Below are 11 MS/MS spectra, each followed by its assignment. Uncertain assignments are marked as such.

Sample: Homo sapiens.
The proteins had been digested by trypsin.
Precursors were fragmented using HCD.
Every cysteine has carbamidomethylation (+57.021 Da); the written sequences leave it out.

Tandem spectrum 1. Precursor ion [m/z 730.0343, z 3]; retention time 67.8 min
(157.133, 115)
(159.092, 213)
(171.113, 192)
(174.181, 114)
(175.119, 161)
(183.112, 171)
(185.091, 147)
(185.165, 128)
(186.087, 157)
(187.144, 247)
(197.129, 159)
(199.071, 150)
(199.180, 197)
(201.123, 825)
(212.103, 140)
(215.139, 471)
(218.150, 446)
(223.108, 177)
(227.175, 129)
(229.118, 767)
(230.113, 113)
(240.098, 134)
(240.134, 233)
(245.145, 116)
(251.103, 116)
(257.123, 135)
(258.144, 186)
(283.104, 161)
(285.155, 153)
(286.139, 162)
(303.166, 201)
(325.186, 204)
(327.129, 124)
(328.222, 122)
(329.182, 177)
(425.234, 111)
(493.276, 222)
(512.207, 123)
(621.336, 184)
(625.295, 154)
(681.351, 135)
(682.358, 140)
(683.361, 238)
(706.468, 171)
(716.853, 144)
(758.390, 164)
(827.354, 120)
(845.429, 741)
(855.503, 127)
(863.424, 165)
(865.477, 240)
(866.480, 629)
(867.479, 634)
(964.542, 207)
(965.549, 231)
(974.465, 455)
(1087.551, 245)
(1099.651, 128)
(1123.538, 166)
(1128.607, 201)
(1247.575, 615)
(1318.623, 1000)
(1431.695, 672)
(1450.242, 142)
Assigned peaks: GQ internal = 186.087, TI-CO internal = 187.144, TI-H2O internal = 197.129, II-CO internal = 199.180, a2 = 201.123, QT-H2O internal = 212.103, TI internal = 215.139, y2 = 218.150, II internal = 227.175, b2 = 229.118, QT internal = 230.113, QQ internal = 257.123, a3 = 258.144, b3 = 286.139, TII internal = 328.222, y3-NH3 = 329.182, y4 = 493.276, y5 = 621.336, b6-H2O = 625.295, y6 = 758.390, y7 = 845.429, y8 = 974.465, y9 = 1087.551, y10 = 1247.575, y11 = 1318.623, y12 = 1431.695
Proposed peptides:
#1 IDGQQTIIACIESHQFQAK selected as M+1 (confidence 0.90)
Monoisotopic mass: 2186.0790 Da
Share of listed intensity explained: 56%

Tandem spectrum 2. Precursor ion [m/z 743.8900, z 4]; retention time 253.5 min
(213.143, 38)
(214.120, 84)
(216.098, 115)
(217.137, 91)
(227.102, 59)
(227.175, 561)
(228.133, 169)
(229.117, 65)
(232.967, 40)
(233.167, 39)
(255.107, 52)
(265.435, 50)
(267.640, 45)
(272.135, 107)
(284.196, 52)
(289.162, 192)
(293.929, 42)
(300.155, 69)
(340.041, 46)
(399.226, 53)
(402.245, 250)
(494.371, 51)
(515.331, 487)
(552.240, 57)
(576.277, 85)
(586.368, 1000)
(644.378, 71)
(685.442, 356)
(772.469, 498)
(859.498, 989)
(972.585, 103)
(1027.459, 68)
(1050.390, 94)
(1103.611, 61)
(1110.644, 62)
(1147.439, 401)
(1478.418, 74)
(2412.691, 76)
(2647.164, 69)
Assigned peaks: b2 = 216.098, PE internal = 227.102, LI internal = 227.175, NL internal = 228.133, VE internal = 229.117, y2-NH3 = 272.135, VAL internal = 284.196, y2 = 289.162, AVE internal = 300.155, VAVE internal = 399.226, y3 = 402.245, y4 = 515.331, y5 = 586.368, y6 = 685.442, y7 = 772.469, y8 = 859.498, y9 = 972.585, b9-NH3 = 1027.459
Proposed peptides:
#1 QSPEHNLTHPELSVAVEMLSSVALINR selected as M+1 (confidence 0.90)
Monoisotopic mass: 2970.5233 Da
Share of listed intensity explained: 76%

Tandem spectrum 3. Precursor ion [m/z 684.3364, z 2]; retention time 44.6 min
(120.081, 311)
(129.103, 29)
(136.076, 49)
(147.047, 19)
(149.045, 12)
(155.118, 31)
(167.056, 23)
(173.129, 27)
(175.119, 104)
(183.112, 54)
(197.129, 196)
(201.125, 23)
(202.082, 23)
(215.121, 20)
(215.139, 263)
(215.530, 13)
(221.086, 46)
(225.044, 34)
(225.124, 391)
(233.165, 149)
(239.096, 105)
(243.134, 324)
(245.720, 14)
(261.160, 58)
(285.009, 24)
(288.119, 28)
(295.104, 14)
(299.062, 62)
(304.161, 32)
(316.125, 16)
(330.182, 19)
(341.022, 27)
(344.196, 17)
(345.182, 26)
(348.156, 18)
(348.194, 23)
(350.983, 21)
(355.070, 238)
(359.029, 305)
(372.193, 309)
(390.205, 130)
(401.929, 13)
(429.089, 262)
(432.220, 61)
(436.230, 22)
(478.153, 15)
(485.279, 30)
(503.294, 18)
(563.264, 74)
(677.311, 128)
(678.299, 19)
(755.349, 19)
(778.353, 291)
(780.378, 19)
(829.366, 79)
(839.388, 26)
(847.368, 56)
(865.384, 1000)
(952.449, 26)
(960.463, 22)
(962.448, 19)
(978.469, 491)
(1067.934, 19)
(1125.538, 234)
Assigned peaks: immonium F = 120.081, LS-CO internal = 173.129, y1 = 175.119, LS-H2O internal = 183.112, LS internal = 201.125, a2 = 215.139, b2-H2O = 225.124, LF-CO internal = 233.165, b2 = 243.134, LF internal = 261.160, y2 = 304.161, FLS-H2O internal = 330.182, FLS internal = 348.194, b3-H2O = 372.193, b3 = 390.205, y3 = 432.220, b4-H2O = 485.279, y4 = 563.264, y5 = 677.311, y6 = 778.353, y7-H2O = 847.368, y7 = 865.384, y8-H2O = 960.463, y8 = 978.469, y9 = 1125.538
Proposed peptides:
#1 (ac)-SLFLSTNMQER (confidence 0.99)
Monoisotopic mass: 1366.6551 Da
Share of listed intensity explained: 70%

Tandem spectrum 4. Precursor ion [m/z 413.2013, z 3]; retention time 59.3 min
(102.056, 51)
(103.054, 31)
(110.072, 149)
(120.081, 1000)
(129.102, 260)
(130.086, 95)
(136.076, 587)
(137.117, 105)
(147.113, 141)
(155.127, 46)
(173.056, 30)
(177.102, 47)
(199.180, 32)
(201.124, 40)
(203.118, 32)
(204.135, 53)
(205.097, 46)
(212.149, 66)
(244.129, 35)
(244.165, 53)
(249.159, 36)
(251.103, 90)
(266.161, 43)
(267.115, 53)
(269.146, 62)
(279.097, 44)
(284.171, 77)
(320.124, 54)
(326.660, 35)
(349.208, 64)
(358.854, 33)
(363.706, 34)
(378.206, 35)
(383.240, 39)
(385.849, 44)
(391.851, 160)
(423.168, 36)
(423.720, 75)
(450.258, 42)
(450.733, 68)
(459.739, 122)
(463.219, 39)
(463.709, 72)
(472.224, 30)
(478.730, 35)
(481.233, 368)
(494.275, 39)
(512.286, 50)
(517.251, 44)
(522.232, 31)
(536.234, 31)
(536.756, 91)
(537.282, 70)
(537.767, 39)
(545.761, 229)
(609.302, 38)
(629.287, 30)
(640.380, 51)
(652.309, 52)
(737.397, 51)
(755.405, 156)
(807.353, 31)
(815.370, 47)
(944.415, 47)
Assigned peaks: immonium E = 102.056, immonium H = 110.072, immonium F = 120.081, y1-H2O = 129.102, y1-NH3 = 130.086, immonium Y = 136.076, y1 = 147.113, GD internal = 173.056, a2 = 177.102, b2 = 205.097, N(deam)K internal = 244.129, DY-CO internal = 251.103, y2-H2O = 266.161, DY internal = 279.097, y2 = 284.171, b3 = 320.124, y6 2+ = 378.206, y3 = 383.240, y7-H2O 2+ = 450.733, y7 2+ = 459.739, y4-H2O = 494.275, y4 = 512.286, y8 2+ = 517.251, YN(deam)KE internal = 536.234, y9-H2O 2+ = 536.756, y9 2+ = 545.761, y5 = 640.380, y6-H2O = 737.397, y6 = 755.405
Proposed peptides:
#1 FGDYN(deam)KEVHK (confidence 0.99)
Monoisotopic mass: 1236.5775 Da
Share of listed intensity explained: 65%

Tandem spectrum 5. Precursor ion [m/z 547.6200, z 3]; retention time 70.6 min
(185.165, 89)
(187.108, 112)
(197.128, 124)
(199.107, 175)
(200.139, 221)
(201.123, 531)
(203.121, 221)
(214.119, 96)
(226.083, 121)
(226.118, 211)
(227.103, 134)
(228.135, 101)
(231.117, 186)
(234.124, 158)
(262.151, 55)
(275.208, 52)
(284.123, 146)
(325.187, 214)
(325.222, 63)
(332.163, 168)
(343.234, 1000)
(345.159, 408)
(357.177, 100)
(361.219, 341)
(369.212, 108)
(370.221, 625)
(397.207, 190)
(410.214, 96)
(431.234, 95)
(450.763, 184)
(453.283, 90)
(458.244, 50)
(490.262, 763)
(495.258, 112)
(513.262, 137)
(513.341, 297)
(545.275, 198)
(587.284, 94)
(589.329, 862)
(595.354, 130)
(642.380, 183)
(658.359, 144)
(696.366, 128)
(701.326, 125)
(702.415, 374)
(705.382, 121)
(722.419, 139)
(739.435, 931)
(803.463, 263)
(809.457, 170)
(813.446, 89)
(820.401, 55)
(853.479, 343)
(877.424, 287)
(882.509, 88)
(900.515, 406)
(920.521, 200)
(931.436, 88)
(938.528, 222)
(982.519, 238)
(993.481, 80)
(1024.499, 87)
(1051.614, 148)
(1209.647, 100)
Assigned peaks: b2 = 201.123, PEG internal = 284.123, y3-H2O = 325.222, b3 = 332.163, y3 = 343.234, MVN internal = 345.159, NIE internal = 357.177, y7-H2O 2+ = 361.219, y7 2+ = 370.221, PEGI internal = 397.207, b4 = 431.234, MVNI internal = 458.244, y5 = 513.341, b5 = 545.275, y6 = 642.380, b6 = 658.359, y7 = 739.435, y8 = 853.479, y9 = 982.519, y11 = 1209.647
Proposed peptides:
#1 TVMVNIENPEGIPVK selected as M+1 (confidence 0.90)
Monoisotopic mass: 1638.8651 Da
Share of listed intensity explained: 44%

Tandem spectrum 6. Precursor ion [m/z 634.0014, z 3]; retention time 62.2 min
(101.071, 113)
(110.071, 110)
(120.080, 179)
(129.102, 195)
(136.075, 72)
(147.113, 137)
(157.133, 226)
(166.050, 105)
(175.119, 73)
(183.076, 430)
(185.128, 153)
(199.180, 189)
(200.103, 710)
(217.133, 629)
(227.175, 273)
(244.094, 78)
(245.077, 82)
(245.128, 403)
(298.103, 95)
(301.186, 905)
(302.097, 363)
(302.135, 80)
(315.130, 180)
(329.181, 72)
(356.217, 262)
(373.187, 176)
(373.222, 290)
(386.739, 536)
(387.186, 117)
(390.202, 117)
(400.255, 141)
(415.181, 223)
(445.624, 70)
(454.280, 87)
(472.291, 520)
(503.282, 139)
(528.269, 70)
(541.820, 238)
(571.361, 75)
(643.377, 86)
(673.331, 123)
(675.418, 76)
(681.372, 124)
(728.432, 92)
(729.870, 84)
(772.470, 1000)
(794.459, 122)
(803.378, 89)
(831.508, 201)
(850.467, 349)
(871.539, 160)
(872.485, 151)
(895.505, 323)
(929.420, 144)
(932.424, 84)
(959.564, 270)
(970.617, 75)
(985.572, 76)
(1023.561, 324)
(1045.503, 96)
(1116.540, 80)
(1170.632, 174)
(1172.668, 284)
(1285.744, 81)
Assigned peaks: immonium Q = 101.071, immonium F = 120.080, y1-H2O = 129.102, y1 = 147.113, b2-NH3 = 183.076, LL-CO internal = 199.180, b2 = 200.103, PF-CO internal = 217.133, LL internal = 227.175, QD internal = 244.094, DE internal = 245.077, PF internal = 245.128, b3-NH3 = 298.103, y3 = 301.186, DEG internal = 302.097, SDV internal = 302.135, b3 = 315.130, PFK internal = 373.222, y7 2+ = 386.739, y4 = 400.255, DEGL internal = 415.181, VPFK internal = 472.291, y12 2+ = 643.377, y6 = 675.418, y14 2+ = 728.432, y7 = 772.470, y16 2+ = 850.467, y8 = 871.539, b9 = 929.420, y11 = 1172.668, y12 = 1285.744
Proposed peptides:
#1 AQDEGLLSDVVPFKVPGK selected as M+1 (confidence 0.90)
Monoisotopic mass: 1898.0149 Da
Share of listed intensity explained: 66%

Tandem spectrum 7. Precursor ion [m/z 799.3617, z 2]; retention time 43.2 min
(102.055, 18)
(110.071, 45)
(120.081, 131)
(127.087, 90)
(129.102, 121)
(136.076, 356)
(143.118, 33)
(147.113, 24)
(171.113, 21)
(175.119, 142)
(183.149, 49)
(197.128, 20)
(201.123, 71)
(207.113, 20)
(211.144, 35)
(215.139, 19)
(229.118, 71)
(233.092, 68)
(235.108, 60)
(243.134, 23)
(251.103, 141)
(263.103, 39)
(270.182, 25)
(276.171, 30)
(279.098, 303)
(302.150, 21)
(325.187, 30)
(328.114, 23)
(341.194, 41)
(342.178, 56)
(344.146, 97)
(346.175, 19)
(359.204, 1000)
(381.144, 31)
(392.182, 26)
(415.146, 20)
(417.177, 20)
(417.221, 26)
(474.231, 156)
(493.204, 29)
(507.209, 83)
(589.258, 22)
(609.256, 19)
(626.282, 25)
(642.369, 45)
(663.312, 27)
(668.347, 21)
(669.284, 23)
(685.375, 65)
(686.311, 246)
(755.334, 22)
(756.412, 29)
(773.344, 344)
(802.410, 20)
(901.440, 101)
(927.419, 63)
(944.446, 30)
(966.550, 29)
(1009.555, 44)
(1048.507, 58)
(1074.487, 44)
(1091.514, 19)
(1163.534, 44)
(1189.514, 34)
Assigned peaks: immonium F = 120.081, immonium Y = 136.076, y1 = 175.119, DL-CO internal = 201.123, DL internal = 229.118, DF-CO internal = 235.108, a2 = 251.103, DF internal = 263.103, b2 = 279.098, PDD internal = 328.114, y3-H2O = 341.194, y3-NH3 = 342.178, DLD internal = 344.146, y3 = 359.204, b3 = 392.182, SPDD internal = 415.146, y4 = 474.231, b4 = 507.209, y5 = 589.258, y6-NH3 = 669.284, y6 = 686.311, y7-H2O = 755.334, y7 = 773.344, y8-NH3 = 927.419, y8 = 944.446, y9-NH3 = 1074.487, y9 = 1091.514, y10-NH3 = 1189.514
Proposed peptides:
#1 YDLDFK(carb)SPDDPSR (confidence 0.80)
#2 (carb)-YDLDFKSPDDPSR (confidence 0.20)
Same sequence; the site is what is uncertain.

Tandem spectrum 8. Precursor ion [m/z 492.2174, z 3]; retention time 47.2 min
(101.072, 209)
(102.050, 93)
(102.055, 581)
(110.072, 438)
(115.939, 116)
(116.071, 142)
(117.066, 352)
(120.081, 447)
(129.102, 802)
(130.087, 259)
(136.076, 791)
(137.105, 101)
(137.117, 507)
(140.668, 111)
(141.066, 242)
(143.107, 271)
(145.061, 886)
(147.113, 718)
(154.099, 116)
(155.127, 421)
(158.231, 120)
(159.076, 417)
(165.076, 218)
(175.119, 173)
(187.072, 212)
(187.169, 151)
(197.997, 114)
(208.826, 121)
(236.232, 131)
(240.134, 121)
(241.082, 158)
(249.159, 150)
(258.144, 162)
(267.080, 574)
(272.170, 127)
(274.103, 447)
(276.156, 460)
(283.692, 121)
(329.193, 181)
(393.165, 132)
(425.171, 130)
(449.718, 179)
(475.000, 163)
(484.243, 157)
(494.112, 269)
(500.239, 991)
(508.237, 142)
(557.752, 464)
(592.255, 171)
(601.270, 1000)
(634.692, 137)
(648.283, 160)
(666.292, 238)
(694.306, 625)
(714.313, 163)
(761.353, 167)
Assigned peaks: immonium Q = 101.072, immonium E = 102.055, immonium H = 110.072, a2 = 117.066, y1-H2O = 129.102, y1-NH3 = 130.087, b2 = 145.061, y1 = 147.113, GE-CO internal = 159.076, GE internal = 187.072, y2-H2O = 258.144, b3 = 274.103, y2 = 276.156, y7 2+ = 449.718, y8 2+ = 500.239, y9 2+ = 557.752, y10-H2O 2+ = 592.255, y10 2+ = 601.270, y12 2+ = 694.306
Proposed peptides:
#1 SGESN(deam)THQDIEEK (confidence 0.98)
Monoisotopic mass: 1473.6219 Da
Share of listed intensity explained: 55%

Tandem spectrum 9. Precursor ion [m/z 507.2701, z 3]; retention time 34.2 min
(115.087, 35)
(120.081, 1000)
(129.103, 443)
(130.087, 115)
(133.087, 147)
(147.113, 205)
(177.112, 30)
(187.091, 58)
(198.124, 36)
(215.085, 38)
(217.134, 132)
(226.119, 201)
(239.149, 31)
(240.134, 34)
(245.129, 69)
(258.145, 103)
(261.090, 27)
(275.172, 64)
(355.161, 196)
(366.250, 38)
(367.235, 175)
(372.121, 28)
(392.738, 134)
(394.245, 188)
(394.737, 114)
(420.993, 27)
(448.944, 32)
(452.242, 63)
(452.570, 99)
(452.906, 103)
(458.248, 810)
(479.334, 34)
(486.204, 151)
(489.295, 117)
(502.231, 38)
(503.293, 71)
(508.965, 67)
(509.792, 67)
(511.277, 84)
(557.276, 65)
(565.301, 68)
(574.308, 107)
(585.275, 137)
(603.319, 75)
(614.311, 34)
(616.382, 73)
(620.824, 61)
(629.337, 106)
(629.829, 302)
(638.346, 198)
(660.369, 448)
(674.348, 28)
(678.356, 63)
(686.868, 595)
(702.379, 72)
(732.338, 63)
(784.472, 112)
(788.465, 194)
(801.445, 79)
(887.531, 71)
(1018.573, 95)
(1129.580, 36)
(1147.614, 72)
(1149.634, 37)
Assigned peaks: immonium F = 120.081, y1-H2O = 129.103, y1-NH3 = 130.087, y1 = 147.113, PQ-CO internal = 198.124, a2 = 217.134, PQ internal = 226.119, b2 = 245.129, y2-NH3 = 258.145, EM internal = 261.090, y2 = 275.172, PQE internal = 355.161, y7 2+ = 394.737, y12 3+ = 458.248, PQEM internal = 486.204, b4 = 502.231, y9 2+ = 509.792, y10-H2O 2+ = 565.301, y10 2+ = 574.308, PQEMV internal = 585.275, b11-H2O 2+ = 614.311, y11-H2O 2+ = 629.337, y11-NH3 2+ = 629.829, y11 2+ = 638.346, y6 = 660.369, y12-NH3 2+ = 678.356, y12 2+ = 686.868, b6 = 732.338, y7 = 788.465, y8 = 887.531, y9 = 1018.573, y10 = 1147.614
Proposed peptides:
#1 FPQEMVKGSQLQK (confidence 0.99)
Monoisotopic mass: 1518.7864 Da
Share of listed intensity explained: 74%

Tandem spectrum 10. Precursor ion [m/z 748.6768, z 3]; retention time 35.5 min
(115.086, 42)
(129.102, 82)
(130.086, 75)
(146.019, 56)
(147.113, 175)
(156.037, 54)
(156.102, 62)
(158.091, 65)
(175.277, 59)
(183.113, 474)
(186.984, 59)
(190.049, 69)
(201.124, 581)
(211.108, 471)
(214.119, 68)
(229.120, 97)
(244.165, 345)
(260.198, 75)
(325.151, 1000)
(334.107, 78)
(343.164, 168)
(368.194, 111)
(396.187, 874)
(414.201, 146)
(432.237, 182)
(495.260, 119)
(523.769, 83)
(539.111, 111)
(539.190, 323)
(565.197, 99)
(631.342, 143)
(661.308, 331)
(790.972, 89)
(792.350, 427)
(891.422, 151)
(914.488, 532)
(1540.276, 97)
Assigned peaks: y1-NH3 = 158.091, a2 = 201.124, b2-H2O = 211.108, VN internal = 214.119, b2 = 229.120, b3-H2O = 325.151, b3 = 343.164, b4-H2O = 396.187, b4 = 414.201, y3 = 432.237, b5-H2O = 495.260, y5 = 661.308, y6 = 792.350, y7 = 891.422
Proposed peptides:
#1 EVNAVDSEHEKNVMNDAWR selected as M+1 (confidence 0.90)
Monoisotopic mass: 2242.0073 Da
Share of listed intensity explained: 59%

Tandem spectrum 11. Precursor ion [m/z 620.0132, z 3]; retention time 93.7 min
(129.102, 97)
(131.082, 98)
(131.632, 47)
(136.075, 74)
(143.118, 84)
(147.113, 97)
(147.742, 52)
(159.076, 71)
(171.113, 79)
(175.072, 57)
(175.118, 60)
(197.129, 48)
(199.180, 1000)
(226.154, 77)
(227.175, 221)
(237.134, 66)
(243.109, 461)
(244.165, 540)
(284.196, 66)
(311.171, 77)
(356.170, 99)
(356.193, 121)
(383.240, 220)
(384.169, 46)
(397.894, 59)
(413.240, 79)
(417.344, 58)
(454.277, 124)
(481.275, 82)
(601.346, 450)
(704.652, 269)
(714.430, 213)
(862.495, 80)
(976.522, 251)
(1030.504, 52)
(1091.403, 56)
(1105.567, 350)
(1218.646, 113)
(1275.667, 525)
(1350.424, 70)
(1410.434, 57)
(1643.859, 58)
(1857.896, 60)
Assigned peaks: y1-H2O = 129.102, LG-CO internal = 143.118, y1 = 147.113, LG internal = 171.113, a2 = 199.180, b2 = 227.175, HV internal = 237.134, GGQ internal = 243.109, b3 = 284.196, FAH internal = 356.170, LGGQ internal = 356.193, y3 = 383.240, IGLE internal = 413.240, y4 = 454.277, y5 = 601.346, y6 = 714.430, y8 = 976.522, y9 = 1105.567, y10 = 1218.646, y11 = 1275.667
Proposed peptides:
#1 LLGGQIGLEDFIFAHVK selected as M+1 (confidence 0.90)
Monoisotopic mass: 1856.0196 Da
Share of listed intensity explained: 69%